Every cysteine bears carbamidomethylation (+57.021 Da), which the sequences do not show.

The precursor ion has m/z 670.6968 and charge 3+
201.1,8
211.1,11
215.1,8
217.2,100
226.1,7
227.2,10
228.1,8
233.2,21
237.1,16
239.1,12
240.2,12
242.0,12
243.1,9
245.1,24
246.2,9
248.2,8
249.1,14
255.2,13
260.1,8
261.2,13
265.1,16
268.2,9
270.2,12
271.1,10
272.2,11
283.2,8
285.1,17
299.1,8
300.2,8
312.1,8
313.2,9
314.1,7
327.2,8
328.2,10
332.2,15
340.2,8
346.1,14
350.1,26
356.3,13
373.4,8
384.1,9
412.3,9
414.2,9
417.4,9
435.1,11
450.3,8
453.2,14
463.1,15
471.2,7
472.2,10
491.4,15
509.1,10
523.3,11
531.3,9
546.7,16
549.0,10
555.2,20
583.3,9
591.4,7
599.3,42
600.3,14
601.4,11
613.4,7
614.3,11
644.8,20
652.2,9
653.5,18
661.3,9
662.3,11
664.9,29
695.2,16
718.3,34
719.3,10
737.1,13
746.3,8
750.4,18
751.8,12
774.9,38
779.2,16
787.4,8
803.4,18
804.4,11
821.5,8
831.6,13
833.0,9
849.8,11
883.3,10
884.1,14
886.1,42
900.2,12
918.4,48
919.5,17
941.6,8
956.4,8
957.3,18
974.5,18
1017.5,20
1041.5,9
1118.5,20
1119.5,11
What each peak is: y3 +GKK (332.2), y6 +PGI (599.3), y8 +GF (803.4), y9 +N[Deamidated] (918.4), y10 +V (1017.5), y11 +T (1118.5), y16++ (833.0), b2 +ML (245.1), b3 +T (346.1), b10++ (546.7), a2 (217.2), b4 or y10++ (509.1), b15-H2O++ or b15-NH3++ (774.9), y6 isotope (600.3), y8 isotope (804.4), y9 isotope (919.5), y11 isotope (1119.5)
Sequences that fit:
- MLTYIGNVTVN[Deamidated]GFPGIGKK (95%)
Molecular formula: C92H148N22O26S | Matched intensity: 30% | Protein: Pyruvate carboxylase (pyc, Q9KWU4)

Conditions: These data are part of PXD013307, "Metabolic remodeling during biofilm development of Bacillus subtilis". The sample was obtained from Bacillus subtilis subsp. subtilis NCIB 3610 = ATCC 6051 = DSM 10. Experimental condition: strain: NCIB 3610; material: pellicle biofilm cells; time: 32 h. Proteins were digested with trypsin. The fragments were produced by HCD. Fragment tolerance: 0.5 m/z.